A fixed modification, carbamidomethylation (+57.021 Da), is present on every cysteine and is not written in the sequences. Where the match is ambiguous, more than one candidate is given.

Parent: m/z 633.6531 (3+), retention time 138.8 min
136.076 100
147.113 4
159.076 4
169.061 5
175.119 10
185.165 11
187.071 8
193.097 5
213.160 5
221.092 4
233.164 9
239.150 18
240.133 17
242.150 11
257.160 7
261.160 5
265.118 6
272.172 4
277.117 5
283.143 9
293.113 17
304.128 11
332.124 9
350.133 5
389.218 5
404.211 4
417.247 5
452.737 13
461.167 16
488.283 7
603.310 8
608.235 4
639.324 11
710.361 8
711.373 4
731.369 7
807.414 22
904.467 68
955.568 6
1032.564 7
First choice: EGYEFLQKPPAGFYPR
ID confidence: 99%
Chemical formula: C91H127N21O24
Backbone bonds with an ion: 9 of 15
Protein match: MICOS complex subunit (APOO, H0ZA96)
Taxon: Taeniopygia guttata
Order not fixed by the main ion series: E1-G2, E4-Q7, G12-Y14
Annotated peaks:
175.12	y(1) +R
272.17	y(2) +P
639.32	y(5) +GFY
710.36	y(6) +A
807.41	y(7) +P
404.21	y(7)^2+
904.47	y(8) +P
452.74	y(8)^2+
1032.56	y(9) +K
187.07	b(2) +EG
350.13	b(3) +Y
283.14	y(4)-17^2+
169.06	b(2)-18
332.12	b(3)-18
461.17	b(4)-18
608.24	b(5)-18
159.08	a(2)
193.10	GY-28 internal
221.09	GY internal
233.16	FL-28 internal
242.15	LQ internal
257.16	QK internal
261.16	FL internal
265.12	YE-28 internal
277.12	EF internal
293.11	YE internal
389.22	FLQ internal
136.08	imm. Y

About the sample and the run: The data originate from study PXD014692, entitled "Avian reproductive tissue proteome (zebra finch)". Species of origin: Taeniopygia guttata. The sample: run type: fraction series; extract: RIPA buffer protein extract, SDS-PAGE in-gel tryptic digest. The digesting enzyme was trypsin. Measured on Q Exactive (HCD).